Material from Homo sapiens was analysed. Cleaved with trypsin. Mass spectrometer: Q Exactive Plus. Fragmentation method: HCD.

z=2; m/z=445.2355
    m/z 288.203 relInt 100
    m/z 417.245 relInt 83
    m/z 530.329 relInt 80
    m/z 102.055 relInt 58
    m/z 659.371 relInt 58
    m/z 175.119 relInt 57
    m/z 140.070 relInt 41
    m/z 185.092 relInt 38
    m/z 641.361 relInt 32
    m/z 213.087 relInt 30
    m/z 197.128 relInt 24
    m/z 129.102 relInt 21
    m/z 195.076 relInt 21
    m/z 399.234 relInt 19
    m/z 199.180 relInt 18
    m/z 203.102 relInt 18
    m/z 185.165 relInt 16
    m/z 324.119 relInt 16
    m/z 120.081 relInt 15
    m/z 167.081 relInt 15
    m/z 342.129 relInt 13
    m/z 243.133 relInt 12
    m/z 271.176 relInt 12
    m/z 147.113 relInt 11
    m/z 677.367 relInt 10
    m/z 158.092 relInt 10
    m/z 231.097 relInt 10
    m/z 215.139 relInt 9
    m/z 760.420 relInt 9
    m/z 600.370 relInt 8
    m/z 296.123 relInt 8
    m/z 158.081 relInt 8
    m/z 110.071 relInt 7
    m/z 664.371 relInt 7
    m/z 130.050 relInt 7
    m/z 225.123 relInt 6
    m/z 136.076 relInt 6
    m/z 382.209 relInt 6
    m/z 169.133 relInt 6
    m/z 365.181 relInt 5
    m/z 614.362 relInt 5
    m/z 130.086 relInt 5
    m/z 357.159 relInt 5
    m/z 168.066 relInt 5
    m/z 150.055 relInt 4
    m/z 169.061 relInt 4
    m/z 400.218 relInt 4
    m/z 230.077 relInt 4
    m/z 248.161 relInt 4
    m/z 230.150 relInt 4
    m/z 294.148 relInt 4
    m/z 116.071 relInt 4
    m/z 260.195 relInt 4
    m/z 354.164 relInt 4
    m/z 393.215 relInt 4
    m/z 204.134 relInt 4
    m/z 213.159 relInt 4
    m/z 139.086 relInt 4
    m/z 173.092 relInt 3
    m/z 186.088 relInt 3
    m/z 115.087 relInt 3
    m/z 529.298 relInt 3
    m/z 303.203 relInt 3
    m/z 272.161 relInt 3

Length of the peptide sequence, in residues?
It contains 7 residues.

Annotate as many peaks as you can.
175.12 = y1 +R; 288.20 = y2 +L; 417.25 = y3 +E; 530.33 = y4 +L; 659.37 = y5 +E; 760.42 = y6 +T; 231.10 = b2 +ET; 158.09 = y1-NH3; 271.18 = y2-NH3; 399.23 = y3-H2O; 400.22 = y3-NH3; 641.36 = y5-H2O; 213.09 = b2-H2O; 342.13 = b3-H2O; 102.06 = a1; 203.10 = a2; 215.14 = EL-CO internal; 225.12 = EL-H2O internal; 243.13 = EL internal

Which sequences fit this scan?
ETELELR
Confidence: secure, 99%

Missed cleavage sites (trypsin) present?
None were missed.